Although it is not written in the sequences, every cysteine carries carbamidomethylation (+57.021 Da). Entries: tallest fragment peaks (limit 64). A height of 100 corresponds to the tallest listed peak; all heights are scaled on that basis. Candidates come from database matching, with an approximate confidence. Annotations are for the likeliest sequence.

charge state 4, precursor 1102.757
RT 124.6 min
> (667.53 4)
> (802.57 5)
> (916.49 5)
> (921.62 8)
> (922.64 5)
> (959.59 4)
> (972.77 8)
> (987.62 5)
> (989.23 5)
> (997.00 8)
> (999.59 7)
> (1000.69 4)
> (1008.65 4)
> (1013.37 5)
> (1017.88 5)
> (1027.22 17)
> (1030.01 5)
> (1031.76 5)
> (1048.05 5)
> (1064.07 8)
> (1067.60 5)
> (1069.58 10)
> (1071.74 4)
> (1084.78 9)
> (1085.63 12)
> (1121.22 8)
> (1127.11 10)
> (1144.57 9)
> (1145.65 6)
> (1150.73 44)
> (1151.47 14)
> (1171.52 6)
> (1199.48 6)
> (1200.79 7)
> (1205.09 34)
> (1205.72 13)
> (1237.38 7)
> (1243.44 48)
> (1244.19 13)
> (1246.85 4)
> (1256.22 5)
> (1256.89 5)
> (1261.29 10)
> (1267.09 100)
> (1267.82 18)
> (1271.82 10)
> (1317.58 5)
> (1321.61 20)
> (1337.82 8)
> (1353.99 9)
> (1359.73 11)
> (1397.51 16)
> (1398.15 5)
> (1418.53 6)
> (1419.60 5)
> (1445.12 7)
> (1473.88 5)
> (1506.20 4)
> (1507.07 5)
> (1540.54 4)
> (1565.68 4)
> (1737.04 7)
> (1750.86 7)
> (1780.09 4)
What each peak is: 999.59 [y8], 997.00 [y18++], 1256.22 [y23++], 1337.82 [y24++], 1027.22 [y27+++], 1069.58 [y28+++], 1127.11 [y30+++], 1150.73 [y31+++], 1205.09 [y32+++], 1243.44 [y33+++], 1267.09 [y34+++], 1321.61 [y35+++], 1359.73 [y36+++], 1397.51 [y37+++], 1151.47 [b20++], 1013.37 [b9-NH3], 1000.69 [y8 isotope]
Possible peptides:
  SMNNYADYAATQLQYYGLK(+8)PDSAEYDGNGTVWTHYAVSK(+8) (firm, 98%)
Modifications: a heavy SILAC label on K19 and a heavy SILAC label on K39
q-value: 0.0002
Precursor neutral mass: 4406.999 Da

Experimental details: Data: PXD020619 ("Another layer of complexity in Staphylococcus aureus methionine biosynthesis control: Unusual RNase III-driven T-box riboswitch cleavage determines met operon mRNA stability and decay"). Source species: Staphylococcus aureus subsp. aureus str. Newman. Peptides were generated by digestion with trypsin. Fragmentation = CID. Fragment tolerance: 0.5 m/z.